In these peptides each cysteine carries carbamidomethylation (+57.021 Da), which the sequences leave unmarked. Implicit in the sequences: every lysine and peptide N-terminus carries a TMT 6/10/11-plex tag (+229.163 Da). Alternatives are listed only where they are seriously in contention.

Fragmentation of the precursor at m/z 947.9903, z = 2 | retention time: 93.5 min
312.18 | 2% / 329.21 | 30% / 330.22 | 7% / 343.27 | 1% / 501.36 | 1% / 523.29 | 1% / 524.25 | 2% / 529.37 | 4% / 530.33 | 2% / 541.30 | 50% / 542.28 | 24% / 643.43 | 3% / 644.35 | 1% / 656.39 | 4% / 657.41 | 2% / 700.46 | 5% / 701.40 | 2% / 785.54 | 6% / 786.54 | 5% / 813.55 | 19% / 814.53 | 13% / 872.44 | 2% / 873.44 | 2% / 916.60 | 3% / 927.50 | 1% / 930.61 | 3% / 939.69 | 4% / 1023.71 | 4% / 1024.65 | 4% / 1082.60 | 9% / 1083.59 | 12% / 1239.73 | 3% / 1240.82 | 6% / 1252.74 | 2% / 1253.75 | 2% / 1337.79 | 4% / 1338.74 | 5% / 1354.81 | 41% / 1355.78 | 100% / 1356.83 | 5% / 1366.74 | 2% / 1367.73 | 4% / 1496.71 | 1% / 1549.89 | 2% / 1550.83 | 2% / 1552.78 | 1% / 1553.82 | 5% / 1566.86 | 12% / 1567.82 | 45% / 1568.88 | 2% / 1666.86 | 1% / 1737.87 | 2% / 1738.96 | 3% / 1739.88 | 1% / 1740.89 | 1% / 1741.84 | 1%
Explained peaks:
y3	329.21
a3	501.36
y5-NH3	524.25
b3	529.37
y5	541.30
y5 iso1	542.28
b4	643.43
b4 iso1	644.35
y6	656.39
y6 iso1	657.41
b5	700.46
b5 iso1	701.40
b6	813.55
y8	872.44
b8	1023.71
y10	1082.60
b10	1239.73
b11-NH3	1337.79
b11	1354.81
b13	1566.86
Interpretation: LGENGLPISEDPDGPR
Estimated confidence: 99%
Runners-up: none
Modified residues: only the fixed ones
Molecular formula: C78[13C]4H132N21[15N]O29
Precursor mass error: +1.3 ppm
Bonds covered: 8 of 15
Source protein: POZ-, AT hook-, and zinc finger-containing protein 1 (PATZ1, Q9HBE1)
Residues: 331-346
Taxon: Homo sapiens
Precursor neutral mass: 1893.966 Da

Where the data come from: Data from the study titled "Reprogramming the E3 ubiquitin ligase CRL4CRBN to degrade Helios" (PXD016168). The sample under study is from Homo sapiens. Sample details: run type: fraction series; strain: Jurkat; material: cells; health: T-cell acute lymphoblastic leukemia cell line; time: 4 hours; tmt channels: vehicle (DMSO) x3, ALV1 1 µM, ALV2 1 µM; fraction: 22. enzyme=trypsin. Spectra from Orbitrap Fusion Lumos, fragmentation method CID. Low-resolution MS/MS; allow 0.5 m/z on fragment masses.